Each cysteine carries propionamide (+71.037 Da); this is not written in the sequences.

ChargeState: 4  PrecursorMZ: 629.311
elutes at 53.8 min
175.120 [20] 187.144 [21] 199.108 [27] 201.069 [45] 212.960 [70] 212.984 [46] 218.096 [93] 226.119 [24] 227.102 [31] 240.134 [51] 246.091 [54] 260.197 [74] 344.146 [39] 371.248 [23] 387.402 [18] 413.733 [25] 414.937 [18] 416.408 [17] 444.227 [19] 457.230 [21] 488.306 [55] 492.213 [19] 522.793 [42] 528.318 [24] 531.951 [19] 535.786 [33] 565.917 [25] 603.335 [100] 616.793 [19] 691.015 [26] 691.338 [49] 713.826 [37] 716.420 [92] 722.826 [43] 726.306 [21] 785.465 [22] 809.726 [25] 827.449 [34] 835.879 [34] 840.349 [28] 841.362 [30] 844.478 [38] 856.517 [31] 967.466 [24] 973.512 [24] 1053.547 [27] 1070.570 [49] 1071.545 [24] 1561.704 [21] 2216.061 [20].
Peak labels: y5 603.34 | a2 218.10 | y6 716.42 | y2 260.20 | y4 488.31 | b2 246.09 | y9 1070.57 | b13^2 722.83 | internal-LDD 344.15 | y7 844.48 | b13-H2O^2 713.83 | y7-NH3 827.45 | b15^2 835.88 | y9^2 535.79 | internal-PE 227.10 | internal-TP 199.11 | y9-NH3 1053.55 | y7-H2O^2 413.73 | y17^2 967.47 | y8 973.51 | internal-LDDI 457.23 | y3^2 187.14 | internal-KDM(+15.99)T 492.21 | b4 444.23
Match: ACVVHGSDLKDM(+15.99)TPEQLDDILK
Confidence: high
Theoretical neutral mass: 2513.2142 Da | Explained intensity: 57% | Cleavages seen: 11 of 21 | Protein's organism: Bos taurus | Stretches of unproven order: A1-C2, G6-T13, L21-K22

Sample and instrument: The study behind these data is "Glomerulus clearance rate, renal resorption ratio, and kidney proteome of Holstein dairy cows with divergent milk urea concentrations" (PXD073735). Organism: Bos taurus. Recorded for this sample: strain: German Holstein; material: kidney cortex and medulla; medium: total mixed ration, 15% crude protein. Digestion enzyme: trypsin. Tandem mass spectra were obtained on Q Exactive HF.